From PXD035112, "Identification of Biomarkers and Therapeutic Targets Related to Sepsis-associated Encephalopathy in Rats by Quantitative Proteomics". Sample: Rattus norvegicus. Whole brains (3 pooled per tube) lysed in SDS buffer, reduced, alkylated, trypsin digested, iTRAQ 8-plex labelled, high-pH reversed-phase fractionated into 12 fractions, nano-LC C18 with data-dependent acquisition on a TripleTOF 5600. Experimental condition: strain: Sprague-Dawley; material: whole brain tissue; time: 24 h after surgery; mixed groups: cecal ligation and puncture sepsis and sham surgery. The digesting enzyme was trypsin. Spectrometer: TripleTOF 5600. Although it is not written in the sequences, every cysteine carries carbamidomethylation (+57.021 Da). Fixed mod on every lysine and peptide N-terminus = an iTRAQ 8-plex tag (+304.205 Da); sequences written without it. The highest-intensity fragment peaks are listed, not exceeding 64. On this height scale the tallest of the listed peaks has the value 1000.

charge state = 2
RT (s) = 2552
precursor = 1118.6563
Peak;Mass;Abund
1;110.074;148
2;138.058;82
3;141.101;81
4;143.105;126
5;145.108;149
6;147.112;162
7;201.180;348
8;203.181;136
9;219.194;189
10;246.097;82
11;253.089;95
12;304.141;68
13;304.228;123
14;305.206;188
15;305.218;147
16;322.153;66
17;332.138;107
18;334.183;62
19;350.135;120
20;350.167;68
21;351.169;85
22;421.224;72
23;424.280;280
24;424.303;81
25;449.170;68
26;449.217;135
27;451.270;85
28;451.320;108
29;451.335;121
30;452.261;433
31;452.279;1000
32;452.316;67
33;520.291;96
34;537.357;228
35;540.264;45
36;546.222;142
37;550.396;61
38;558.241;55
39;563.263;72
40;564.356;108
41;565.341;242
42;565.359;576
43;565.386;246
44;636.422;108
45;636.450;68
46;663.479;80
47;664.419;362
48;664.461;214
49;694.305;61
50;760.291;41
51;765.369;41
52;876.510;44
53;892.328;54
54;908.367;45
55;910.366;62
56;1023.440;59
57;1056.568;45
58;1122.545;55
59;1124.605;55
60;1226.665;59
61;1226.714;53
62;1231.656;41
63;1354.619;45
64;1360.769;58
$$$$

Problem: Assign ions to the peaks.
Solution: y1 = 451.320, y2 = 550.396, y3 = 663.479, y9 = 1360.769, b1 = 452.279, b2 = 565.359, b5 = 876.510, b8 = 1226.665, a1 = 424.280, a3 = 636.450, internal VPDH = 449.217, immonium H = 110.074

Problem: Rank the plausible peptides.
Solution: {"FLVPDHVNMSELVK": "confident, 99%"}